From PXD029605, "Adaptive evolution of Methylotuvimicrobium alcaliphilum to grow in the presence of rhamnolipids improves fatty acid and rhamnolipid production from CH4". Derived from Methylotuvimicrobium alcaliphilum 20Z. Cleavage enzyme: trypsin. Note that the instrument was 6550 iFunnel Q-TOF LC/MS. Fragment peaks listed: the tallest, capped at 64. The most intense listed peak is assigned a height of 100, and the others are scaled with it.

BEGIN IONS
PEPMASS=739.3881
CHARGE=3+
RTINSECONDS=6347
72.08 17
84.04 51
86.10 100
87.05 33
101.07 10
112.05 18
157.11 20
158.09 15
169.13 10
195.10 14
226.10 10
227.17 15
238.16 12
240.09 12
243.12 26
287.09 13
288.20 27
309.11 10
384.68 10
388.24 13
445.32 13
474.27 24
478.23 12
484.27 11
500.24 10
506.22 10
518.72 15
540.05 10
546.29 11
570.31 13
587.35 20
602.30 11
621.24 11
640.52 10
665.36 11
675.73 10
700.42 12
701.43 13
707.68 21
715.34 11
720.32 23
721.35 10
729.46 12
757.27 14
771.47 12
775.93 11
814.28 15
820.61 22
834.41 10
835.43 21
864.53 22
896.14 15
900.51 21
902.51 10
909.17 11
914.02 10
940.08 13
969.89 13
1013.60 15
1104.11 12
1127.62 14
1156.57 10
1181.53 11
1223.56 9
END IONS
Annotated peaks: y2 +LR (288.20), y4 +AD (474.27), y5 +L (587.35), y6 +L (700.42), y7 +A (771.47), y8 +E (900.51), y9 +L (1013.60), b7 (720.32), y14-NH3++ (775.93), immonium V (72.08), immonium E-H2O (84.04), immonium L/I (86.10), immonium N (87.05)
Match: VDFDATAIQQNLEALLADLR
Confidence in the match: very likely
Lower-ranked matches: nothing close
Elemental formula: C97H158N26O33; Calculated mass: 2215.1485 Da; Share of listed intensity explained: 35%; Bonds covered: 8 of 19; Protein's organism: Methylotuvimicrobium alcaliphilum; Neutral mass: 2215.142 Da; Order not shown by the fragments: V1-A7, I8-N11, A17-D18, L19-R20